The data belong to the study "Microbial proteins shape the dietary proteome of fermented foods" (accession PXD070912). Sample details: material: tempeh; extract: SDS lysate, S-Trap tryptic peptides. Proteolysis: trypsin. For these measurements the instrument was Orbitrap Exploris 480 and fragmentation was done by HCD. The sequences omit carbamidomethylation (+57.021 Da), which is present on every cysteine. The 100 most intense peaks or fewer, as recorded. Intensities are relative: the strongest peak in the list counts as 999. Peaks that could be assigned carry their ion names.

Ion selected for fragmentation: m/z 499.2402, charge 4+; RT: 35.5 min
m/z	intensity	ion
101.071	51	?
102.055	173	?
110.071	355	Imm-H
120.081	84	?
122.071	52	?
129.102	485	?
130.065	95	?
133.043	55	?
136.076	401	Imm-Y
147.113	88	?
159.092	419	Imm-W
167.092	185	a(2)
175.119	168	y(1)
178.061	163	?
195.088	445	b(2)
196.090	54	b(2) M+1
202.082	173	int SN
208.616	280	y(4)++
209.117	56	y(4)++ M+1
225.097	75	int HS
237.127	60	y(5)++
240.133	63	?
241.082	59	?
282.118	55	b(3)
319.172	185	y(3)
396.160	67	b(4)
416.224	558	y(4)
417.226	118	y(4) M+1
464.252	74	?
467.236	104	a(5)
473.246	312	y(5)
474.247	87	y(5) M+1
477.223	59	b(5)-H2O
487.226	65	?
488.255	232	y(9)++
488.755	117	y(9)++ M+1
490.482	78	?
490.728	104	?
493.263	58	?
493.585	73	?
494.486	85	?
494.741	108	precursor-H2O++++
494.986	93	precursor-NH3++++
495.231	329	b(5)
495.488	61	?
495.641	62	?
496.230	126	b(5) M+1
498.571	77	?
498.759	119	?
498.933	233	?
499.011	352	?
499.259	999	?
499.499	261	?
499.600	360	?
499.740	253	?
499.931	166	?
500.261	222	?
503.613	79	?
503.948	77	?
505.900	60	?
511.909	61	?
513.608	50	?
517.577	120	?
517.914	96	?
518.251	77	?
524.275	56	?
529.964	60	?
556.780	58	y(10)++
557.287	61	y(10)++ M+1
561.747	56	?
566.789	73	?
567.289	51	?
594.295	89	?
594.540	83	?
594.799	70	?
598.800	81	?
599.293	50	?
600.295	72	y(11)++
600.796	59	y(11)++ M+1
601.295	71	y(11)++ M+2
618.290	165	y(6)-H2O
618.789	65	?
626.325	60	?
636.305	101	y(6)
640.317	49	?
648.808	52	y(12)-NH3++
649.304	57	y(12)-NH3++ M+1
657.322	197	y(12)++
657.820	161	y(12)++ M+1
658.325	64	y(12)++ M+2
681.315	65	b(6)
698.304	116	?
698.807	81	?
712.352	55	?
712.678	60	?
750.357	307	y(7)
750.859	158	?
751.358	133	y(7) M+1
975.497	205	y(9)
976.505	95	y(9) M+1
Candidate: GHSNVWNSHPKNYGPGSR - 0.99
Elemental formula: C86H124N30O26 | Theoretical neutral mass: 1992.9303 Da | Mass error: +0.7 ppm | Precursor neutral mass: 1992.932 Da